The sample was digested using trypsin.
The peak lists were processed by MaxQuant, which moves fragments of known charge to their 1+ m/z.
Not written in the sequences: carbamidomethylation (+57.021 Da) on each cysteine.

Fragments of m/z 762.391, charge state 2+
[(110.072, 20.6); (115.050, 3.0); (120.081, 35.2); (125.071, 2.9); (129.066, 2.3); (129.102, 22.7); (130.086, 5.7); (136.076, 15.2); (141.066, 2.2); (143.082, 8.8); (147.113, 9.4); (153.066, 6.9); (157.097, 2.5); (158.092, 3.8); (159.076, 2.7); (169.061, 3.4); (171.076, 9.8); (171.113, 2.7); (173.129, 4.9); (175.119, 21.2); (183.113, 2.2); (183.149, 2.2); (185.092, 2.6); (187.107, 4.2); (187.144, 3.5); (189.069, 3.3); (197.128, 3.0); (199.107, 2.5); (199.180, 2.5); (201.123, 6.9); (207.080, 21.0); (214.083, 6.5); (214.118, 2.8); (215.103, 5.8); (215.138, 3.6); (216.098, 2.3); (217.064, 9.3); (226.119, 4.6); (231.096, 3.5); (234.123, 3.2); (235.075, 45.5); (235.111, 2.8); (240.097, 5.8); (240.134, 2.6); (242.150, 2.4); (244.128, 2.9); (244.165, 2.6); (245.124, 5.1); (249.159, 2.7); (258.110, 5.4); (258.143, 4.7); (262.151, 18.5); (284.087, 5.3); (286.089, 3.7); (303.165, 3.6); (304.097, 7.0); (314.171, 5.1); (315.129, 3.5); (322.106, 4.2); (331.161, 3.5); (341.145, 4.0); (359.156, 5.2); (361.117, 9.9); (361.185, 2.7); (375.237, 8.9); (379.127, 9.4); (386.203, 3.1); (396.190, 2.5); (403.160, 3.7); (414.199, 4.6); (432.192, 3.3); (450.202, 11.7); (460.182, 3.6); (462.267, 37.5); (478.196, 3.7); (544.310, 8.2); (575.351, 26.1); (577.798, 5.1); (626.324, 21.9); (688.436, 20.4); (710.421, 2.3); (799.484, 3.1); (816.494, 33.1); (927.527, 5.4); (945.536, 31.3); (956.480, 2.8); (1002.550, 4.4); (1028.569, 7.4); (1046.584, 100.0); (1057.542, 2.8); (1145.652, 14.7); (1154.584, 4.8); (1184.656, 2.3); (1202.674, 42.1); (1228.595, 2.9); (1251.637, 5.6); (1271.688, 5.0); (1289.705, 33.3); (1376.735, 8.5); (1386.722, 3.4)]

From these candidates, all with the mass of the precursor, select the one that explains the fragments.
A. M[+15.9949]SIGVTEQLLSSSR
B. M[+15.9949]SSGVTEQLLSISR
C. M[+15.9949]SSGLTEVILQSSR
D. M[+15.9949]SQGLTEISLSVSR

Choice B, M[+15.9949]SSGVTEQLLSISR. Matching the b and y ions to the spectrum gives 5 for A, 17 for B, 9 for C and 5 for D.

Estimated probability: 99%
Matched peaks:
* 175.119 = y1
* 262.151 = y2
* 375.237 = y3
* 462.267 = y4
* 575.351 = y5
* 688.436 = y6
* 816.494 = y7
* 945.536 = y8
* 1046.584 = y9
* 1145.652 = y10
* 1202.674 = y11
* 1289.705 = y12
* 1376.735 = y13
* 235.075 = b2
* 322.106 = b3
* 379.127 = b4
* 478.196 = b5
* 158.092 = y1-NH3
* 245.124 = y2-NH3
* 927.527 = y8-H2O
* 1028.569 = y9-H2O
* 1184.656 = y11-H2O
* 1271.688 = y12-H2O
* 171.076 = b2-CH4SO
* 217.064 = b2-H2O
* 258.110 = b3-CH4SO
* 304.097 = b3-H2O
* 315.129 = b4-CH4SO
* 361.117 = b4-H2O
* 414.199 = b5-CH4SO
* 460.182 = b5-H2O
* 207.080 = a2
* 450.202 = a5
* 129.102 = internal GV-CO
* 157.097 = internal GV
* 173.129 = internal VT-CO
* 183.113 = internal VT-H2O
* 201.123 = internal VT
* 226.119 = internal SGV-H2O
* 231.096 = internal TE
* 240.134 = internal GVT-H2O
* 242.150 = internal QL
* 244.128 = internal SGV
* 258.143 = internal GVT
* 331.161 = internal SSGV
* 341.145 = internal TEQ-H2O
* 359.156 = internal TEQ